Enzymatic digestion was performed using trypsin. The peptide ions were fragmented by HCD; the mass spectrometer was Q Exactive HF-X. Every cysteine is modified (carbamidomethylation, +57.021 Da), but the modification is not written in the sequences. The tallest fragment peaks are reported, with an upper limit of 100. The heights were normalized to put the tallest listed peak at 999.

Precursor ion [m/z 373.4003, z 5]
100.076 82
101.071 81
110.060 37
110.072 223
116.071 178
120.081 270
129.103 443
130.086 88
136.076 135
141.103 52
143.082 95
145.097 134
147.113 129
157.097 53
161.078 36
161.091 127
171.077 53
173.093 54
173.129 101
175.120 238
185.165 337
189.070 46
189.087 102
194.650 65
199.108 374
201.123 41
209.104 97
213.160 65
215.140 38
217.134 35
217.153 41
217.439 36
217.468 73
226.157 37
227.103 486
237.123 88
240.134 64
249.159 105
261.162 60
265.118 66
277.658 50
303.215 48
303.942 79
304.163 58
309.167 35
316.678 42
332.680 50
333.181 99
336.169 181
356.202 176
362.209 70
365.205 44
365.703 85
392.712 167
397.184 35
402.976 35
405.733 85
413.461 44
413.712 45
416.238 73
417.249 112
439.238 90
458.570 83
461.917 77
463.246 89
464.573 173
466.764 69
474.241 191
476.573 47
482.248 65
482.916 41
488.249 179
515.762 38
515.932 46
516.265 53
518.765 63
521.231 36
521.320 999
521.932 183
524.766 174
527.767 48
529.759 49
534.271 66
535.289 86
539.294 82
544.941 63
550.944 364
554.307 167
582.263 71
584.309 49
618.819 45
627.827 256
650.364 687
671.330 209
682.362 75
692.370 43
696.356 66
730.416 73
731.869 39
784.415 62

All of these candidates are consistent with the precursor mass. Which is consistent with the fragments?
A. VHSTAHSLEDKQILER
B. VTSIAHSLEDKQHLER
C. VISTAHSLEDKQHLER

It's C: VISTAHSLEDKQHLER. Counting the matched b and y ions gives 4 for A, 18 for B and 20 for C.

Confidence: confident, 99%
Matched peaks:
| m/z | ion |
|---|---|
| 101.071 | imm. Q |
| 110.072 | imm. H |
| 175.120 | y1 |
| 185.165 | a2 |
| 213.160 | b2 |
| 277.658 | y4++ |
| 304.163 | y2 |
| 309.167 | y7+++ |
| 332.680 | y5-H2O++ |
| 397.184 | int STAH |
| 405.733 | y6++ |
| 417.249 | y3 |
| 463.246 | y7++ |
| 464.573 | y11+++ |
| 482.916 | b13+++ |
| 488.249 | y12+++ |
| 518.765 | y8-H2O++ |
| 521.932 | y13+++ |
| 527.767 | y8++ |
| 550.944 | y14+++ |
| 554.307 | y4 |
| 584.309 | y9++ |
| 618.819 | y10-H2O++ |
| 627.827 | y10++ |
| 682.362 | y5 |
| 696.356 | b7 |
| 731.869 | y12++ |